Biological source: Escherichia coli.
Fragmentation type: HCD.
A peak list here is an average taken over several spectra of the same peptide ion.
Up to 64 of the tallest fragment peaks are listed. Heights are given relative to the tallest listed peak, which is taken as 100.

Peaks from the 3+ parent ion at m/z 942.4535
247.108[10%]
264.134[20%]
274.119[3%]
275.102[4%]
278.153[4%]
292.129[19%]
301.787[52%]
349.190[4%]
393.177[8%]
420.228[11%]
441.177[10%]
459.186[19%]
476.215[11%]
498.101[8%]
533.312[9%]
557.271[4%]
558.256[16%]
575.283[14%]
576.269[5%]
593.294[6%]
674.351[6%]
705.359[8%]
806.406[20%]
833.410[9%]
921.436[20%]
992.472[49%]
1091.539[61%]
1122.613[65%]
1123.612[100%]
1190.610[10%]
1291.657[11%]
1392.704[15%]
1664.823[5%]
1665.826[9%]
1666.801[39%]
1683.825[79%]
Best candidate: M(ox)TDKLT(ph)SLRQYTTVVADTGDIAAMK
Estimated confidence: 30%
Runners-up: M(ox)TDKLTS(ph)LRQYTTVVADTGDIAAMK, 25%; M(ox)T(ph)DKLTSLRQYTTVVADTGDIAAMK, 20%; M(ox)TDKLTSLRQY(ph)TTVVADTGDIAAMK, 15%
Too few site-determining ions to place the modification firmly.
Protein: Transaldolase B (talB, P0A870); Position in protein: 1-25; Protein's organism: Escherichia coli
Assigned peaks under the best match: int QY-CO at 264.134; int AAM at 274.119; y2 at 278.153; int QY at 292.129; y3 at 349.190; int QYT at 393.177; y4 at 420.228; y5 at 533.312; y7 at 705.359; y8 at 806.406; y16-H2O^2+ at 833.410; y9 at 921.436; y10 at 992.472; y11 at 1091.539; y12 at 1190.610; y13 at 1291.657; y14 at 1392.704; y16-H2O at 1665.826; y16-NH3 at 1666.801; y16 at 1683.825